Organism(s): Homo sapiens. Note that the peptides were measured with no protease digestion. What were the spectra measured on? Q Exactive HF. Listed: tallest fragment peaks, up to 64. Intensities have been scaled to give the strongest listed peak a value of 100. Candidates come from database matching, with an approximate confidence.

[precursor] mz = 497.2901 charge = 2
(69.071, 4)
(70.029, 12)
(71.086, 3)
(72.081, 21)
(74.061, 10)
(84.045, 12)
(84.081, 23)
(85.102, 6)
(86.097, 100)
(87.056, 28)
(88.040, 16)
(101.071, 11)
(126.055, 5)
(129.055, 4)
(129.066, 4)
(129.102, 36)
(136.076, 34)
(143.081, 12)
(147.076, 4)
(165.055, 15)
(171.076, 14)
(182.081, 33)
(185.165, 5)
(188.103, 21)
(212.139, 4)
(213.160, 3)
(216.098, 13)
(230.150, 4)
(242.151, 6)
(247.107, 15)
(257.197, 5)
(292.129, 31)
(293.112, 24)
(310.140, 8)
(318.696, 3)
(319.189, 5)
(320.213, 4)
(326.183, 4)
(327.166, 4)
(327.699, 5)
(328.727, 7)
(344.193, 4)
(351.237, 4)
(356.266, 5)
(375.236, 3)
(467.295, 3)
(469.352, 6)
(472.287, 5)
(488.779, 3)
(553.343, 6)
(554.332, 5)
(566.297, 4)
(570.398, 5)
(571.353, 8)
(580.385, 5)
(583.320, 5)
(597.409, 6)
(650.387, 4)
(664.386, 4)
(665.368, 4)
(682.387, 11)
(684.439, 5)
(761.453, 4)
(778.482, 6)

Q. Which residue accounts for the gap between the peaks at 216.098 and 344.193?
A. The observed gap, 128.095, agrees with the residue mass of lysine (K), 128.095.

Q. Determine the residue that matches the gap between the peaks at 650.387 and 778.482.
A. A difference of 128.095 is observed; it matches lysine (K), residue mass 128.095.

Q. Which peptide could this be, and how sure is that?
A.
  NTKKVIQY (confident)

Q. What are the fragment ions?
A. imm V at 72.081; imm T at 74.061; imm Q-NH3 at 84.045; imm K-NH3 at 84.081; imm L/I at 86.097; a1 at 87.056; imm Q at 101.071; imm Y at 136.076; y1 at 182.081; int. VI-CO at 185.165; a2 at 188.103; int. TK-H2O at 212.139; int. VI at 213.160; b2 at 216.098; int. TK at 230.150; int. IQ at 242.151; int. KK at 257.197; y2-H2O at 292.129; y2-NH3 at 293.112; y2 at 310.140; b3-H2O at 326.183; b3-NH3 at 327.166; b3 at 344.193; int. KKV at 356.266; int. KKVI at 469.352; b4 at 472.287; precursor-NH3^2 at 488.779; b5-H2O at 553.343; b5-NH3 at 554.332; b5 at 571.353; y5 at 650.387; b6 at 684.439; y6-NH3 at 761.453; y6 at 778.482

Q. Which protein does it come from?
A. Myosin-10 (MYH10, P35580), residues 187 to 194 (not unique: other genes encoding it, 3).